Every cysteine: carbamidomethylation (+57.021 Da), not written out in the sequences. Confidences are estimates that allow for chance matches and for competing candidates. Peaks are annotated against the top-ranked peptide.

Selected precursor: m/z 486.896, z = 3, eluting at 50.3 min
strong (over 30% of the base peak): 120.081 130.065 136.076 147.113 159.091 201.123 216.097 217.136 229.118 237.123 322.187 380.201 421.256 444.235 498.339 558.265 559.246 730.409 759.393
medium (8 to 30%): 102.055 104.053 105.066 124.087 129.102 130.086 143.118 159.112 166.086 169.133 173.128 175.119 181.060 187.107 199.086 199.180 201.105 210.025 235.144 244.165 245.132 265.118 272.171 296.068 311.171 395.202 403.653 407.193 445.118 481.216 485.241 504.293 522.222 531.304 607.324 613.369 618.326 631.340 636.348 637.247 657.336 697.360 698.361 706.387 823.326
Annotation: 175.119 y(1) +R, 559.246 y(9)^2, 229.118 b(2) +DL, 201.123 a(2), 481.216 prec-17^3, 104.053 Imm-M, 136.076 Imm-Y
Ranking:
1) DLIPMNDHNAYR (less likely, 30%)
2) none of these (more likely than not, 70%)
Observed mass: 1457.666 Da

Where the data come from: The sample originates from Homo sapiens. Sample details: material: tracheal aspirate; clinical group: intubated premature infant with lung injury. Digested with trypsin. Spectra were acquired by HCD fragmentation; the instrument was Q Exactive.